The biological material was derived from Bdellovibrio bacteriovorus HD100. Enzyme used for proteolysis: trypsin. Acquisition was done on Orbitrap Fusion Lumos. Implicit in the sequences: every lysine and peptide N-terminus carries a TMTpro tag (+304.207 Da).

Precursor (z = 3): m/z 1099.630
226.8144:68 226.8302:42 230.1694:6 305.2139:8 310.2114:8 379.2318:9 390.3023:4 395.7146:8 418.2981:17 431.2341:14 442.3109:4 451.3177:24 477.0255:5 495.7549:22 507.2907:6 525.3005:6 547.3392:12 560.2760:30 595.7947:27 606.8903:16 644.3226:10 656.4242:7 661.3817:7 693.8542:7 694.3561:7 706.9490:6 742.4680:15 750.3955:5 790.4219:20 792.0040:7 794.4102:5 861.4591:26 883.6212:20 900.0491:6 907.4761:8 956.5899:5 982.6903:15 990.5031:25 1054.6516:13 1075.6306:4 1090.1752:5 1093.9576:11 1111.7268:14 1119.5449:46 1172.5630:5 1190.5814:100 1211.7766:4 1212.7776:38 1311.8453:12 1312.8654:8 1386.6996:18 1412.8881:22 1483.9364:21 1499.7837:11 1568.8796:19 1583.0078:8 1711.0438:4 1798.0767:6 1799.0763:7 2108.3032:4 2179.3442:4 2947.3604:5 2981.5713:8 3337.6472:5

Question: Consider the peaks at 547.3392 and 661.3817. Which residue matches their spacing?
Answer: The interval measures 114.0425 and matches asparagine (N), residue mass 114.0429.

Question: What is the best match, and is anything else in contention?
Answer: IENEAEEAPVLSQVATVTEVKK
Estimated probability: 99%

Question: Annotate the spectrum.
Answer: intact tag = 305.2139, int. PVL = 310.2114, a1+ = 390.3023, b1+ = 418.2981, y2++ = 442.3109, y1+ = 451.3177, int. PVLSQ = 525.3005, b2+ = 547.3392, y5++ = 606.8903, y6++ = 656.4242, b3+ = 661.3817, y7++ = 706.9490, y8++ = 742.4680, b4+ = 790.4219, y9++ = 792.0040, b5+ = 861.4591, y2+ = 883.6212, y3+ = 982.6903, b6+ = 990.5031, prec-NH3+++ = 1093.9576, y4+ = 1111.7268, b7+ = 1119.5449, b8-H2O+ = 1172.5630, b8+ = 1190.5814, y5+ = 1212.7776, y6+ = 1311.8453, b10+ = 1386.6996, y7+ = 1412.8881, y8+ = 1483.9364, b11+ = 1499.7837, y9+ = 1583.0078, y10+ = 1711.0438, y11+ = 1798.0767, y11+ M+1 = 1799.0763